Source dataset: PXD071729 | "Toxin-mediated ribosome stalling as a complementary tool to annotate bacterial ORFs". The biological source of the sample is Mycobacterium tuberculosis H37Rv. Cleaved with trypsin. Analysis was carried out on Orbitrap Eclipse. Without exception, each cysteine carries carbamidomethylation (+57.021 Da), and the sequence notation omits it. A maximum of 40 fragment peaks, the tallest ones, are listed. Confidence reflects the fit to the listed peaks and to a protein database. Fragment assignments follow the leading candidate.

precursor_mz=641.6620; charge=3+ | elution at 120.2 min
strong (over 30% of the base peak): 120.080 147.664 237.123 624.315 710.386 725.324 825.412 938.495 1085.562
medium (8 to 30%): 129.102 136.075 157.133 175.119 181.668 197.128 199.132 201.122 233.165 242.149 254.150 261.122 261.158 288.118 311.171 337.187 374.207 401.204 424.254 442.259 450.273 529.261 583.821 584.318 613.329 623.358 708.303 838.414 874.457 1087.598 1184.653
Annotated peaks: 337.19 = y2, 450.27 = y3, 613.33 = y4, 710.39 = y5, 825.41 = y6, 938.50 = y7, 1085.56 = y8, 725.32 = b6, 838.41 = b7, 129.10 = y1-H2O, 708.30 = b6-NH3, 237.12 = a2, 233.17 = int(LF-CO), 261.12 = int(PY), 261.16 = int(LF), 374.21 = int(PYL), 120.08 = Imm-F, 136.08 = Imm-Y
Ranking:
  TYQFNALFLDPYLW(+3.99)K, fairly high, 90%
Molecular formula: C95H131N19O24
Monoisotopic mass: 1921.9614 Da
Precursor mass error: +1.4 ppm
Explained intensity: 54%
Cleavages seen: 8 of 14
From protein: Probable fatty acid synthase Fas (Fatty acid synthetase) (fas, P95029)
Observed mass: 1921.964 Da
Order not shown by the fragments: T1-A6, W14-K15